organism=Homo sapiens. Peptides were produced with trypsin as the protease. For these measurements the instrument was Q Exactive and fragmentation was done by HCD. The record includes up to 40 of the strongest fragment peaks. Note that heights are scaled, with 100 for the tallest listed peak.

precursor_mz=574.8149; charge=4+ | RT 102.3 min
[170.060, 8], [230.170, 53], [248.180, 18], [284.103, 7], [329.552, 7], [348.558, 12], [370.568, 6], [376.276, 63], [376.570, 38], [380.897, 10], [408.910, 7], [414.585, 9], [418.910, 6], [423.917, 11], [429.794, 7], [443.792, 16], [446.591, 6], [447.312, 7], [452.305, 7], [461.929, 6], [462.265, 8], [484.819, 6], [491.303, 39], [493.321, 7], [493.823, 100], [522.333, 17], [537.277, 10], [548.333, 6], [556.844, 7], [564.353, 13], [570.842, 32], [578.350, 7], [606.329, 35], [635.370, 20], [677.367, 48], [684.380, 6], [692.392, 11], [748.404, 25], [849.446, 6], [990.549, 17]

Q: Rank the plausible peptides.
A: [TMT6plex]-K[TMT6plex]LGEM[Oxidation]WNNTAADDK[TMT6plex] (high)

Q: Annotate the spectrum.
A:
230.170	cleaved tag
376.276	y1
443.792	b4(2+)
491.303	y2
606.329	y3
677.367	y4
748.404	y5
849.446	y6

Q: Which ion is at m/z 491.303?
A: The peak at m/z 491.303 comes from y2, that is, the last 2 residues (DK), charge 1+.

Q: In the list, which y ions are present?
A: y1, y2, y3, y4, y5 and y6.

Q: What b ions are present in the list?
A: b4.